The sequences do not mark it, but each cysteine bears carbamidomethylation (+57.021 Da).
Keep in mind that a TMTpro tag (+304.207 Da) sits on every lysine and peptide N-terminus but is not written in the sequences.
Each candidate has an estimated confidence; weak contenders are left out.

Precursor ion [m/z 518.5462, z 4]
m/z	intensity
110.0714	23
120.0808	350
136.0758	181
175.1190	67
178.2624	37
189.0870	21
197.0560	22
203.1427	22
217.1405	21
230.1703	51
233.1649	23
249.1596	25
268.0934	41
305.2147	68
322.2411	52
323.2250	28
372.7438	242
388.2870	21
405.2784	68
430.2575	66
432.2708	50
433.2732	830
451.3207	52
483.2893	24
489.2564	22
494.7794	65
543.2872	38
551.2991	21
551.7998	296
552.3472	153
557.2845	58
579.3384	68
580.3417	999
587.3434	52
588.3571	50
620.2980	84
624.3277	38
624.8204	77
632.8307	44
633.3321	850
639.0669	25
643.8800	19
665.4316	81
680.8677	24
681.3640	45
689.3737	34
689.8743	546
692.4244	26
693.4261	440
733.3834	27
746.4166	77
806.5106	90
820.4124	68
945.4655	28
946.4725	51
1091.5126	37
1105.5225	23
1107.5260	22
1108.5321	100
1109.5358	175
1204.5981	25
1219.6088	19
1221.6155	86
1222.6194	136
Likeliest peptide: QFLIYNEDHKR (0.99)
Modified residues: only the fixed ones; Formula: C82[13C]14H149N21[15N]4O25; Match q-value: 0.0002; Neutral mass: 2070.156 Da; Stretches of unproven order: none
Peak assignments: {"175.12": "y1+", "203.14": "y2+++", "372.74": "y3++", "430.26": "y4++", "494.78": "y5++", "551.80": "y6++", "633.33": "y7++", "689.87": "y8++", "746.42": "y9++", "433.27": "b1+", "580.34": "b2+", "693.43": "b3+", "806.51": "b4+", "543.29": "y6-NH3++", "624.33": "y7-H2O++", "624.82": "y7-NH3++", "680.87": "y8-H2O++", "681.36": "y8-NH3++", "405.28": "a1+", "552.35": "a2+", "665.43": "a3+", "110.07": "imm H", "120.08": "imm F", "136.08": "imm Y", "305.21": "intact tag"}

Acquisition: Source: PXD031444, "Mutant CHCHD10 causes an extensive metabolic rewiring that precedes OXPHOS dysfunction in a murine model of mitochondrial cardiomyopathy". The specimen is from Mus musculus. Protease: trypsin. Note that the data were acquired on Orbitrap Fusion Lumos with HCD fragmentation.